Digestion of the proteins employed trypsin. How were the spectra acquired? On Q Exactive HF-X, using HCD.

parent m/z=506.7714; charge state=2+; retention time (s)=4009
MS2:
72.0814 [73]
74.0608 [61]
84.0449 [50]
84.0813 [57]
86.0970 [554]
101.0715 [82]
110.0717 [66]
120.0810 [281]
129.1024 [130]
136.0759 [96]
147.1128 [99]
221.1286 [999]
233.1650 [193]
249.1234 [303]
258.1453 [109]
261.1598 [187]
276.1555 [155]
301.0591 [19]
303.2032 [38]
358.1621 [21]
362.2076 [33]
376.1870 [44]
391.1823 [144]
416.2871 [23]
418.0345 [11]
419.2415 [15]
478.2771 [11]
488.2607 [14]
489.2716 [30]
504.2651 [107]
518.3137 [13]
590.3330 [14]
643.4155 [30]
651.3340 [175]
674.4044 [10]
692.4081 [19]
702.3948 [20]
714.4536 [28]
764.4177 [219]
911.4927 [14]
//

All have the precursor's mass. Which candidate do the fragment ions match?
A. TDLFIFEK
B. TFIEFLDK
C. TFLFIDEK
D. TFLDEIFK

C fits best. The counts of b and y ions that match are 3 for A, 6 for B, 9 for C and 6 for D.

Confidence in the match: 99%
Peak identities: 221.13: a2; 86.10: L/I immonium; 249.12: b2; 120.08: F immonium; 764.42: y6; 233.17: FL-CO internal; 261.16: FL internal; 651.33: y5; 276.16: y2; 391.18: y3; 129.10: y1-H2O; 258.15: y2-H2O; 504.27: y4; 147.11: y1; 74.06: a1; 84.08: K-NH3 immonium; 84.04: E-H2O immonium; 376.19: FID internal; 362.21: b3; 489.27: LFID internal; 358.16: IDE internal; 911.49: y7